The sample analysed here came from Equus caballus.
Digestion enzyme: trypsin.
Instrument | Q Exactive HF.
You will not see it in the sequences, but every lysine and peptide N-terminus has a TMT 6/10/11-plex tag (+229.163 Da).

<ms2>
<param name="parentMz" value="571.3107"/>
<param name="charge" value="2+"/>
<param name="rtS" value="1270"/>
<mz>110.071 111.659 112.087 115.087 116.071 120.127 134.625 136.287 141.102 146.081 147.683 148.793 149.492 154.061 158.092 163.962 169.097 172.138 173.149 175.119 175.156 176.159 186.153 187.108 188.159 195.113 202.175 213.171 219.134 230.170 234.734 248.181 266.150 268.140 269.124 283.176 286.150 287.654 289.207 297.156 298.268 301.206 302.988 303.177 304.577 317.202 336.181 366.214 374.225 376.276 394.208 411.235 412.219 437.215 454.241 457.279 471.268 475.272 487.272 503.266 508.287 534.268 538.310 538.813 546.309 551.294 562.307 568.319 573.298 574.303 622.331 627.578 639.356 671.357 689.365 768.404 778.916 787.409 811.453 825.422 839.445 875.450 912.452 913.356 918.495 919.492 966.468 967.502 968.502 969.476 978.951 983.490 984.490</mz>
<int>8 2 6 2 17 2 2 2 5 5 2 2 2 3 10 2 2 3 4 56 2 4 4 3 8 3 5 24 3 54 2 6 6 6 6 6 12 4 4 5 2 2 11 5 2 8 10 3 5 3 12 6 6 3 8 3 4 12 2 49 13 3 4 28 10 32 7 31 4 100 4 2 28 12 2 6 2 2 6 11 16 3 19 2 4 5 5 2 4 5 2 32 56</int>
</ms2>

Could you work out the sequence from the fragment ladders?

Precursor m/z = 571.3107, charge = 2+, neutral mass = 1140.607 Da.

Here is the y series, read from the C-terminus and starting from water plus a proton (19.018):
y1 175.119: +156.101 = R
y2 303.177: +128.058 = Q
y4 471.268: +168.091 = a gap (could be A + P, in either order)
y5 568.319: +97.051 = P
y6 639.356: +71.037 = A
y? 825.422: +186.066 = a gap (could be W, or A + D, or E + G, in either order)
From the final y ion to the full peptide (MH+): 316.19 = S with the terminal +229.16

The b series is read from the N-terminus and starts from a proton (1.007):
b1 317.202: +316.195 = S with the terminal +229.16
b2 374.225: +57.023 = G
b3 503.266: +129.041 = E
b4 574.303: +71.037 = A
b5 671.357: +97.054 = P
b6 768.404: +97.047 = P
b7 839.445: +71.041 = A
b8 967.502: +128.057 = Q
How far from the last b ion to MH+ minus water? 156.10 = R

Record: peptide SGEAPPAQR, matched; mass 1140.609 Da, calculated.

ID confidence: 99%
Identified fragments: {"b4": 574.303, "y1": 175.119, "whole tag": 230.170, "b3": 503.266, "y5-17": 551.294, "y5": 568.319, "y6": 639.356, "b7": 839.445, "int(PPAQ)": 394.208, "b5": 671.357, "a3": 475.272, "y2-17": 286.150, "y8": 825.422, "a4": 546.309, "y1-17": 158.092, "b1": 317.202, "y4-17": 454.241, "p-18^2": 562.307, "int(APP)": 266.150, "a7": 811.453, "imm R-17": 112.087, "b6": 768.404, "y2": 303.177, "int(PAQ)": 297.156, "b2": 374.225, "int(AP-28)": 141.102, "y4": 471.268, "a1": 289.207, "y6-17": 622.331, "int(PP)": 195.113, "b8": 967.502, "int(AP)": 169.097}